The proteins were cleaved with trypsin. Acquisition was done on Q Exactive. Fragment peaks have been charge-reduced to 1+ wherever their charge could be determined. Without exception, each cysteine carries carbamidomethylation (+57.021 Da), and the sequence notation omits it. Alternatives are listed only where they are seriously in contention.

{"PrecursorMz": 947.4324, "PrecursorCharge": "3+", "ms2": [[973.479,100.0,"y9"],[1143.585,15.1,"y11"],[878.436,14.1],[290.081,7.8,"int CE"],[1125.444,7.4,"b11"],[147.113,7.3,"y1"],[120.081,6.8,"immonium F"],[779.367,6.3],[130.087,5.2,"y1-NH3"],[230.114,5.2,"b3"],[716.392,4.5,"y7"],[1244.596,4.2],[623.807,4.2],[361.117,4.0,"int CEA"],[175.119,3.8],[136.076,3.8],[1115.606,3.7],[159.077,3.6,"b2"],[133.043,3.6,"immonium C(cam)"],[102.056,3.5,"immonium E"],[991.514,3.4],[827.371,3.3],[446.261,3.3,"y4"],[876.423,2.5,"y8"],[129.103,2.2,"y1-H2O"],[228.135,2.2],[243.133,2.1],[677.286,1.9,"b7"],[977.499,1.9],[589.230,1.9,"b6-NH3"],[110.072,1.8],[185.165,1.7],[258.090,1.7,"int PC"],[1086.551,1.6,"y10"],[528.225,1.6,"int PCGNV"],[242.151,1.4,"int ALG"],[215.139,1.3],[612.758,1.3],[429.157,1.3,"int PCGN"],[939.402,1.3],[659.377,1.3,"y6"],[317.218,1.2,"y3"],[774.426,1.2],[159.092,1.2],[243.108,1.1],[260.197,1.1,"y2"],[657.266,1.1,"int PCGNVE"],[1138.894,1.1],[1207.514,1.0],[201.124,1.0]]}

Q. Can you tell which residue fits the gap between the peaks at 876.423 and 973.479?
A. Taking the difference yields 97.056, in agreement with proline (P), residue mass 97.053.

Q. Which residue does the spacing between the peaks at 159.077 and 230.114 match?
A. The distance between the peaks is 71.037, which fits the residue mass of alanine (A), 71.037.

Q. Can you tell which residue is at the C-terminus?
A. Lysine [K].

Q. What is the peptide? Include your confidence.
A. SAAFNDAFDADVCEALGLPCGNVEGIK [0.99]

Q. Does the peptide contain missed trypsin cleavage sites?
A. Missed sites: 0.